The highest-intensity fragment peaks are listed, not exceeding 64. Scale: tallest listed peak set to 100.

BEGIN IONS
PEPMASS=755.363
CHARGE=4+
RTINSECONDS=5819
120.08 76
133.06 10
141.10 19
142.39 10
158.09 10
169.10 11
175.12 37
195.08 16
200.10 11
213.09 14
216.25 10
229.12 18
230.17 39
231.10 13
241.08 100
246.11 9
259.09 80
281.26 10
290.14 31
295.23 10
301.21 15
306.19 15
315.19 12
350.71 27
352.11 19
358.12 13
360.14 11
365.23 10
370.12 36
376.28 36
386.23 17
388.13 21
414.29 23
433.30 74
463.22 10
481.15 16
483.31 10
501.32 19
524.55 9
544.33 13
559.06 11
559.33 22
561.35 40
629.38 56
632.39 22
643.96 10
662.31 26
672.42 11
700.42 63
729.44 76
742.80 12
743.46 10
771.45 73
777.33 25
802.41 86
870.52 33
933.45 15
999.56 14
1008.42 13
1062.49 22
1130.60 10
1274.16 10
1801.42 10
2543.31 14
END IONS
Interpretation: [TMT6plex]-ALSQAAVEEEEEEEEEEEPAQGK[TMT6plex] (confidence 99%)
Modified residues: a TMT 6/10/11-plex tag on the N-terminus and a TMT 6/10/11-plex tag on K23
Molecular formula: C120[13C]8H202N28[15N]2O53
Bond coverage: 13 of 22
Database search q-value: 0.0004
Protein: RRP12-like protein (RRP12, Q5JTH9)
Taxon: Homo sapiens
Observed mass: 3017.423 Da
Fragment annotation: 230.17 = whole tag, 301.21 = b1, 365.23 = y5^2, 370.12 = int. EEE-H2O, 376.28 = y1, 388.13 = int. EEE, 414.29 = b2, 433.30 = y2, 483.31 = b3-H2O, 501.32 = b3, 544.33 = y3-NH3, 561.35 = y3, 629.38 = b4, 632.39 = y4, 672.42 = a5, 700.42 = b5, 729.44 = y5, 743.46 = a6, 771.45 = b6, 870.52 = b7, 999.56 = b8

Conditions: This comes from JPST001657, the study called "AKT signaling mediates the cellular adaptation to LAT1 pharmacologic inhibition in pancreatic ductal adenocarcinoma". In terms of species, the sample is from Homo sapiens. Recorded for this sample: strain: MIA PaCa-2; material: cells. Enzymatic digestion was performed using trypsin. Note that the instrument was Q Exactive.